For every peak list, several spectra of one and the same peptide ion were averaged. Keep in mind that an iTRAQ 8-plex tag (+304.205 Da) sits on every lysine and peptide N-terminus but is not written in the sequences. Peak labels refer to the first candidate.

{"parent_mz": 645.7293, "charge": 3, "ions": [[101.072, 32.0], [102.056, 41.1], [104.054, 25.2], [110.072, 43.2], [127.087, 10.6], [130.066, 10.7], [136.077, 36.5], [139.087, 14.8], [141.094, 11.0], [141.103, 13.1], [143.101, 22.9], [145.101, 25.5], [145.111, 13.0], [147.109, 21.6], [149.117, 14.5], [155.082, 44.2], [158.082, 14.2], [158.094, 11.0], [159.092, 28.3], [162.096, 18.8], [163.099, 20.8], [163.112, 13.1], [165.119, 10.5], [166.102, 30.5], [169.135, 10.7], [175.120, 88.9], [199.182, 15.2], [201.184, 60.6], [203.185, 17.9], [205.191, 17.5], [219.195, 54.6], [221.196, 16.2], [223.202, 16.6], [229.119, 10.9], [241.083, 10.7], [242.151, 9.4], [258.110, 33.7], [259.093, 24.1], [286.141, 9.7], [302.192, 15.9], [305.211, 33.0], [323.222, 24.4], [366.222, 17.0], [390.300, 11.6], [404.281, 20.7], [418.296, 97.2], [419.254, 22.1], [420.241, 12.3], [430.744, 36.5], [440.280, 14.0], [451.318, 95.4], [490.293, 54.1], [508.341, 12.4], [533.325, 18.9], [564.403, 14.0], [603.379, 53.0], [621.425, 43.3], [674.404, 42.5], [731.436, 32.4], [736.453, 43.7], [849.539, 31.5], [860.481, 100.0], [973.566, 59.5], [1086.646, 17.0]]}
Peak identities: 101.07 imm Q | 102.06 imm E | 286.14 int IDG | 305.21 whole tag | 419.25 b1 | 451.32 y1 | 490.29 b2 | 564.40 y2 | 603.38 b3 | 621.43 y3 | 731.44 b4 | 736.45 y4 | 849.54 y5 | 860.48 b5 | 973.57 b6 | 1086.65 b7
What it could be:
* NALQELIIDGIK, 99%
Modifications: only the fixed ones
Formula: C73[13C]14H151N21[15N]2O25
Calculated mass: 1934.1662 Da
Species: Escherichia coli
Order not fixed by the main ion series: none

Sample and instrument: The origin of the sample is Escherichia coli. Acquired with HCD fragmentation.